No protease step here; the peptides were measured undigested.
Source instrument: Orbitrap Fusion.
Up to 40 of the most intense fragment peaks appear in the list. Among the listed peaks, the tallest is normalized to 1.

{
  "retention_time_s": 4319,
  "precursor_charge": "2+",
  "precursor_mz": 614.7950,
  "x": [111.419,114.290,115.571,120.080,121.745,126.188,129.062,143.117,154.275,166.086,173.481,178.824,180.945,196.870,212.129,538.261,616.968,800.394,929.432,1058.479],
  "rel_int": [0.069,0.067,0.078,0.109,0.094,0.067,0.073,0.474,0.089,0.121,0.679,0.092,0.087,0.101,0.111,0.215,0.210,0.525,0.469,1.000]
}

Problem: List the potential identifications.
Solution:
1) GLEEYVRESF: 99%

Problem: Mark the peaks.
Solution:
| m/z | ion |
|---|---|
| 120.08 | immonium F |
| 143.12 | a2 |
| 166.09 | y1 |
| 538.26 | y4 |
| 800.39 | y6 |
| 929.43 | y7 |
| 1058.48 | y8 |